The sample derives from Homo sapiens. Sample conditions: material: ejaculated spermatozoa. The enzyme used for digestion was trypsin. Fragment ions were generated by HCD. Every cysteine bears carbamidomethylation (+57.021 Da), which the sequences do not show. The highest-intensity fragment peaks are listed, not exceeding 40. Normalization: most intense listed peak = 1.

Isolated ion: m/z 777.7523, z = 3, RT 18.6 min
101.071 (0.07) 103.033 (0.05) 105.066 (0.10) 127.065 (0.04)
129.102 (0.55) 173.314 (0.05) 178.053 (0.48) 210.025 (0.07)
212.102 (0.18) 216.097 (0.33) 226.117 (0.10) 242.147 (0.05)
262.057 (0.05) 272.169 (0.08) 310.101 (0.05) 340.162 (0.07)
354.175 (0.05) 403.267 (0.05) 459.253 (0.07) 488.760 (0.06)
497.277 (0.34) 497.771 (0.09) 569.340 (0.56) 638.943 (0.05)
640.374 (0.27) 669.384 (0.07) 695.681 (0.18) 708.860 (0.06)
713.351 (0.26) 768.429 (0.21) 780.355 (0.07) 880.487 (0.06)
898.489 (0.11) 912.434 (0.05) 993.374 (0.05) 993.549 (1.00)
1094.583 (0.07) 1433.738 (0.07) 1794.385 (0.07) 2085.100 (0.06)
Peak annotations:
- 101.07: immonium Q
- 129.10: a_2
- 212.10: internal PN
- 226.12: internal PQ
- 242.15: internal IQ
- 272.17: y_2
- 340.16: internal PNQ
- 354.18: internal PQQ
- 459.25: b_5
- 488.76: y_9-NH3++
- 497.28: y_9++
- 569.34: y_5
- 640.37: y_6
- 669.38: b_7
- 708.86: y_13-NH3++
- 768.43: y_7
- 880.49: b_9-H2O
- 898.49: b_9
- 993.55: y_9
- 1094.58: y_10
- 1433.74: y_13
Match: GVKSSPIQTPNQTPQQAPVTPR
ID confidence: high
Monoisotopic mass: 2330.2343 Da
Explained intensity: 66%
Protein match: Dynein light chain Tctex-type protein 2 (DYNLT2, Q8IZS6)
Protein positions: 7-28
Precursor neutral mass: 2330.235 Da